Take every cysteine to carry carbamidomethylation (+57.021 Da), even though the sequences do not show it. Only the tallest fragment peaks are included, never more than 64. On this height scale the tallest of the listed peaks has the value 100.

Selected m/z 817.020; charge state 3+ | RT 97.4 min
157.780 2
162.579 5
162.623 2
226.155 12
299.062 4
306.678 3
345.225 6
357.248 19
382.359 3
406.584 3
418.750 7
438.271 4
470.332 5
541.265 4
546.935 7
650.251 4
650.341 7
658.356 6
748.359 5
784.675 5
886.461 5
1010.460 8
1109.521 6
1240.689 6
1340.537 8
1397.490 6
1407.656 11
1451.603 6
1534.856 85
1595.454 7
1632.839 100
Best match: KKGGDFDDFVNDDS[+79.9663]DEDLPIK - 90%
Calculated mass: 2448.0370 Da
Share of listed intensity explained: 12%
Cleavages seen: 5 of 20
Measured neutral mass: 2448.038 Da
Order not fixed by the main ion series: K1-D7, D8-F9, N11-D17, P19-K21
Fragment matches: 357.248 y3, 1010.460 b9, 1109.521 b10, 470.332 y4, 748.359 b7

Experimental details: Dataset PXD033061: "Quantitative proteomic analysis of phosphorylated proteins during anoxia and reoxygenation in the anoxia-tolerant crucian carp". Sample origin: Carassius carassius. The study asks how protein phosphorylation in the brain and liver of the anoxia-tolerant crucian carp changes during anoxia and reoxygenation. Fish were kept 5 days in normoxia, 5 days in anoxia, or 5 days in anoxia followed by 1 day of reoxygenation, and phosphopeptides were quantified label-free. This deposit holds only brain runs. Experimental condition: material: brain; extract: phosphopeptides (TiO2 enrichment). The peptides result from digestion with trypsin. Mass spectrometer used: Q Exactive.